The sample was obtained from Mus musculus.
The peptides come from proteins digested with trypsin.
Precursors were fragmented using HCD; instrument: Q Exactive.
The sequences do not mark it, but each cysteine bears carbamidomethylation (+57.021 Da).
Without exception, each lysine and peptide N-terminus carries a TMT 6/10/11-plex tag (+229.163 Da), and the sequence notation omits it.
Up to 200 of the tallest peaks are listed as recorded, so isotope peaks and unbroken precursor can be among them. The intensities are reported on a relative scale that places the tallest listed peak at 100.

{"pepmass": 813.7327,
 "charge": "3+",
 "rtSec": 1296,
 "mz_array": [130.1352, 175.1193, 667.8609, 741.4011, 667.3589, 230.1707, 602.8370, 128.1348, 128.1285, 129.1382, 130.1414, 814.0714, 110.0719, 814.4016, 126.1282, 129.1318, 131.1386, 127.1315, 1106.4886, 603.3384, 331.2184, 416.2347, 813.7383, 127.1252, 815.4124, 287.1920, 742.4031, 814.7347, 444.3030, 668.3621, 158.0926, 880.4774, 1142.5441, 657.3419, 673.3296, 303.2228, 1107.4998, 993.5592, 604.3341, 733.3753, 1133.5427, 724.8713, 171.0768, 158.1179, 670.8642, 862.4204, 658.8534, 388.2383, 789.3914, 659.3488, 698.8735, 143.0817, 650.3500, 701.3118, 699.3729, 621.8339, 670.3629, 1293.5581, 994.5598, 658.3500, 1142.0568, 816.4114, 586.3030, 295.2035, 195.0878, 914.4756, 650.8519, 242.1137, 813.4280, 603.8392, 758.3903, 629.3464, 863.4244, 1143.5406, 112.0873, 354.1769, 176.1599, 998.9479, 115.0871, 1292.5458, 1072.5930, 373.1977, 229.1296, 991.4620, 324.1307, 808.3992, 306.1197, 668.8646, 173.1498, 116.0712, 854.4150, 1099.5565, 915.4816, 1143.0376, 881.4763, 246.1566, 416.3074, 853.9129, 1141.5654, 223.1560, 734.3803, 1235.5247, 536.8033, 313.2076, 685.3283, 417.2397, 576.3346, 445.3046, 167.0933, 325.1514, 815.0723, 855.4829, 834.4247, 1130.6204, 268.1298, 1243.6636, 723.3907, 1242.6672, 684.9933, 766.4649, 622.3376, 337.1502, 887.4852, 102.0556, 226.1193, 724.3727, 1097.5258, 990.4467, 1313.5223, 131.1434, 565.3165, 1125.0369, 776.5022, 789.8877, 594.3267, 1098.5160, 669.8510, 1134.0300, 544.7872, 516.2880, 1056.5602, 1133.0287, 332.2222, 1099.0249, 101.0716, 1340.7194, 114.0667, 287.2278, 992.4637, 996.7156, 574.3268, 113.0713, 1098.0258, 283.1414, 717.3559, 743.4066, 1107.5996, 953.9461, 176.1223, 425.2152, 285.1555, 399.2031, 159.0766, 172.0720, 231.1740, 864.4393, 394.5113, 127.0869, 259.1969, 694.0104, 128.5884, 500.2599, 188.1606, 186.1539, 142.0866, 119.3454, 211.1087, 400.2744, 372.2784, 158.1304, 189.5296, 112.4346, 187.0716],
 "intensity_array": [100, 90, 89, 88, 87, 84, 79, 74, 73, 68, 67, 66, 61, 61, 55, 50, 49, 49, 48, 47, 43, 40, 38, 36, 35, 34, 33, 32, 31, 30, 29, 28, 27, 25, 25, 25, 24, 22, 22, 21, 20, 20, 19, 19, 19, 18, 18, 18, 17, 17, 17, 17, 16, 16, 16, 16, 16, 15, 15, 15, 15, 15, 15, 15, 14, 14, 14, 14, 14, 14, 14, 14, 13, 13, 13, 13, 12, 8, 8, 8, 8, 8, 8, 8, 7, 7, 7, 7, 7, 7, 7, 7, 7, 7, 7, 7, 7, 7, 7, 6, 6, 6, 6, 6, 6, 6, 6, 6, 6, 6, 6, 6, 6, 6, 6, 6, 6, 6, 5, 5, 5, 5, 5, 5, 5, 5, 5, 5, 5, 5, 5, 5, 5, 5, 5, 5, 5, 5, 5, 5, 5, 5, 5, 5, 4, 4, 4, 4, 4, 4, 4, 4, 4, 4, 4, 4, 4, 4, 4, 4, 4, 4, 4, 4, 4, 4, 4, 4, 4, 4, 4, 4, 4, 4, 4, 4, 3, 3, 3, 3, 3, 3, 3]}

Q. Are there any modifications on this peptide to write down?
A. No, there is none to report.

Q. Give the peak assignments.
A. [(175.1193, "y1 +R"), (246.1566, "y2 +A"), (516.2880, "y5 +QAA"), (741.4011, "y7 +PQ"), (574.3268, "y10^2 +HIR"), (602.8370, "y11^2 +G"), (667.3589, "y12^2 +E"), (724.8713, "y13^2 +D"), (789.3914, "y14^2 +E"), (853.9129, "y15^2 +E"), (331.2184, "b1 +T"), (444.3030, "b2 +L"), (604.3341, "b3 +C"), (733.3753, "b4 +E"), (862.4204, "b5 +E"), (991.4620, "b6 +E"), (1106.4886, "b7 +D"), (1235.5247, "b8 +E"), (1292.5458, "b9 +G"), (1097.5258, "b17^2"), (158.0926, "y1-17"), (229.1296, "y2-17"), (724.3727, "y7-17"), (880.4774, "y8-17"), (993.5592, "y9-17"), (1130.6204, "y10-17"), (594.3267, "y11-17^2"), (953.9461, "b14-17^2"), (303.2228, "a1"), (416.3074, "a2"), (576.3346, "a3"), (834.4247, "a5"), (813.7383, "p^3"), (115.0871, "internal AA-28"), (143.0817, "internal AA"), (159.0766, "internal EG-28"), (167.0933, "internal GH-28"), (187.0716, "internal EG"), (195.0878, "internal GH"), (226.1193, "internal PQ"), (306.1197, "internal EGH-18"), (324.1307, "internal EGH"), (354.1769, "internal PQQ"), (425.2152, "internal PQQA"), (101.0716, "Q immonium"), (102.0556, "E immonium"), (110.0719, "H immonium"), (112.0873, "R-17 immonium"), (230.1707, "tag ion"), (126.1282, "reporter ion"), (127.1252, "reporter ion"), (127.1315, "reporter ion"), (128.1285, "reporter ion"), (128.1348, "reporter ion"), (129.1318, "reporter ion"), (129.1382, "reporter ion"), (130.1352, "reporter ion"), (130.1414, "reporter ion"), (131.1386, "reporter ion"), (131.1434, "reporter ion"), (176.1223, "y1 iso1"), (231.1740, "tag ion iso1"), (332.2222, "b1 iso1"), (445.3046, "b2 iso1"), (603.3384, "y11^2 iso1"), (603.8392, "y11^2 iso2"), (667.8609, "y12^2 iso1"), (668.3621, "y12^2 iso2"), (668.8646, "y12^2 iso3"), (734.3803, "b4 iso1"), (742.4031, "y7 iso1"), (743.4066, "y7 iso2"), (789.8877, "y14^2 iso1"), (814.0714, "p^3 iso1"), (814.4016, "p^3 iso2"), (814.7347, "p^3 iso3"), (854.4150, "y15^2 iso1"), (863.4244, "b5 iso1"), (881.4763, "y8-17 iso1"), (992.4637, "b6 iso1"), (994.5598, "y9-17 iso1"), (1098.0258, "b17^2 iso1"), (1107.4998, "b7 iso1")]

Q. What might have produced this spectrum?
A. TLCEEEDEGHIRPQQAAAR [secure]